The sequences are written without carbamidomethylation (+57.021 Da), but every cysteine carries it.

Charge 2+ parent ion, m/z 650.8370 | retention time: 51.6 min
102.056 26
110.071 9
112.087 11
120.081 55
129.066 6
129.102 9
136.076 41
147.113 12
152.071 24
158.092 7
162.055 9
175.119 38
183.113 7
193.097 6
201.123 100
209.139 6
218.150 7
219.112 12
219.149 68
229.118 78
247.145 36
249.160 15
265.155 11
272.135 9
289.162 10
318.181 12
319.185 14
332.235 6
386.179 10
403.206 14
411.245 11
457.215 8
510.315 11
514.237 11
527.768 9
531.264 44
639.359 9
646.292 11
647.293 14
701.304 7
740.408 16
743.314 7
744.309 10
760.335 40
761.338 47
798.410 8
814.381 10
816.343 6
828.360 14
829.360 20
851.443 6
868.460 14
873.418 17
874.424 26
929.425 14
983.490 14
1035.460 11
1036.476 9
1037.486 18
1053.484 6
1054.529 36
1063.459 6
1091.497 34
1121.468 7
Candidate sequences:
  FVADQTEVHVR (confidence 99%)
Formula: C57H89N17O18
Calculated mass: 1299.6571 Da
Error: +1.8 ppm
Share of listed intensity explained: 32%
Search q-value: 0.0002
Order taken from the database: F1-V2, H9-V10
Peak annotations: [(102.056, "imm(E)"), (110.071, "imm(H)"), (112.087, "imm(R-NH3)"), (120.081, "imm(F)"), (158.092, "y1-NH3"), (175.119, "y1"), (219.149, "a2"), (247.145, "b2"), (318.181, "b3"), (411.245, "y3"), (510.315, "y4"), (527.768, "y9 2+"), (639.359, "y5"), (740.408, "y6"), (851.443, "y7-NH3"), (868.460, "y7"), (983.490, "y8"), (1054.529, "y9")]

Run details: Organisms in this study: Caenorhabditis elegans and Homo sapiens. The protein sample was treated with trypsin for digestion. Setup: Q Exactive HF, HCD.